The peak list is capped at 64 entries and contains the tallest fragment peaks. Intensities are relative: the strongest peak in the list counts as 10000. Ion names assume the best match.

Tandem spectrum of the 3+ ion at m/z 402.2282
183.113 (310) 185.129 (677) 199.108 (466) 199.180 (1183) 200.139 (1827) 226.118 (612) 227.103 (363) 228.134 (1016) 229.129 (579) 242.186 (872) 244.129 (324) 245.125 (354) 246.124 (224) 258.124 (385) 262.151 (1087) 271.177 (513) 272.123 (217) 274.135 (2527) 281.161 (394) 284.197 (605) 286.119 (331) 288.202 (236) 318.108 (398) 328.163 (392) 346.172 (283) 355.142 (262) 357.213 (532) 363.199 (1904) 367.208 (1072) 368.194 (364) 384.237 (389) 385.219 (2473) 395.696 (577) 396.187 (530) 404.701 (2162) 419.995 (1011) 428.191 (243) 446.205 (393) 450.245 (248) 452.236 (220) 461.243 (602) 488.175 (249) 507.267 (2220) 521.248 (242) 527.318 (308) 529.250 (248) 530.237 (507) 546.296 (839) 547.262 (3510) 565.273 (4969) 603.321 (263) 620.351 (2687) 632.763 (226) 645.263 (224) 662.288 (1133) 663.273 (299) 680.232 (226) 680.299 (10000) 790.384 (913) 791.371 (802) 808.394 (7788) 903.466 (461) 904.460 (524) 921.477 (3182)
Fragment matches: 262.151 (y2) | 363.199 (y3) | 565.273 (y4) | 680.299 (y5) | 808.394 (y6) | 404.701 (y6²⁺) | 921.477 (y7) | 461.243 (y7²⁺) | 546.296 (y9²⁺) | 284.197 (b3) | 245.125 (y2-NH3) | 346.172 (y3-NH3) | 547.262 (y4-H2O) | 274.135 (y4-H2O²⁺) | 662.288 (y5-H2O) | 663.273 (y5-NH3) | 790.384 (y6-H2O) | 791.371 (y6-NH3) | 395.696 (y6-H2O²⁺) | 396.187 (y6-NH3²⁺) | 903.466 (y7-H2O) | 904.460 (y7-NH3) | 452.236 (y7-H2O²⁺) | 507.267 (b9-NH3²⁺) | 242.186 (internal IK) | 244.129 (internal KD) | 318.108 (internal DW(+15.99)) | 357.213 (internal IKD) | 446.205 (internal KDW(+15.99))
Best hit: LGIIKDW(+15.99)TSR - 90%
Modified residues: oxidation on W7
Mass error: +1.3 ppm
Intensity explained: 70%
Bonds covered: 7 of 9
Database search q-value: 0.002
Protein: Small ribosomal subunit protein uS3 (rpsC, Q8KAH8)
Protein positions: 12-21
Protein's organism: Chlorobaculum tepidum
Observed mass: 1203.663 Da

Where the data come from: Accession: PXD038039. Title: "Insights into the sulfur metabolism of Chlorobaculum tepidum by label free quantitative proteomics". Sample organism: Chlorobaculum tepidum TLS. Recorded for this sample: material: extracellular sulfur globules; time: 40 hours post incubation. Cleavage enzyme: trypsin. Ions fragmented via HCD.